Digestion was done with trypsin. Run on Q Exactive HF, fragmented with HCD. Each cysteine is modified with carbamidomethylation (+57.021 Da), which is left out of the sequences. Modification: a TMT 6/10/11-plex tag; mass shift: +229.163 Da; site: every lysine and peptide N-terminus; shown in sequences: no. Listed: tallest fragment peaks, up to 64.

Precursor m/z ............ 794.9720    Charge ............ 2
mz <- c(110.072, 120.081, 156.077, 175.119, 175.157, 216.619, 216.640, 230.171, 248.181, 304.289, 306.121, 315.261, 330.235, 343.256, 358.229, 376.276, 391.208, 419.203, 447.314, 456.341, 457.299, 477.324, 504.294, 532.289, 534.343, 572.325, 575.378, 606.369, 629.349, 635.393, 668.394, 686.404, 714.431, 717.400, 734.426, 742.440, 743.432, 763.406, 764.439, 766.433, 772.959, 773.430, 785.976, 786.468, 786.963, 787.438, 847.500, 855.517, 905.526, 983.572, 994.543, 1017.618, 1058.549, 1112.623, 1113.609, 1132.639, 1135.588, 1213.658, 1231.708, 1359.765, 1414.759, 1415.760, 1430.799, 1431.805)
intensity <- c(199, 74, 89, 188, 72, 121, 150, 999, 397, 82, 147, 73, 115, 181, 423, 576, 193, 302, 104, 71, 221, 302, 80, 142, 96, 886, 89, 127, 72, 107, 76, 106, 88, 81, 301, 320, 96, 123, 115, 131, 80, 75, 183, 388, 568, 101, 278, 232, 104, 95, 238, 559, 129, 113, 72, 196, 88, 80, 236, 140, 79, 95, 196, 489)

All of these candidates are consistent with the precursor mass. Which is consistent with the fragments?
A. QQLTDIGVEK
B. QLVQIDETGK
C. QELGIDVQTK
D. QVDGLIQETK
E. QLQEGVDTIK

D: QVDGLIQETK.

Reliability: confident, 99%
Matched peaks:
mz,ion
230.171,cleaved tag
330.235,a1
358.229,b1
376.276,y1
457.299,b2
477.324,y2
572.325,b3
606.369,y3
629.349,b4
717.400,y4-NH3
734.426,y4
742.440,b5
785.976,precursor-H2O++
786.468,precursor-NH3++
786.963,precursor-NH3++ isotope
847.500,y5
855.517,b6
983.572,b7
1017.618,y7
1112.623,b8
1132.639,y8
1213.658,b9
1231.708,y9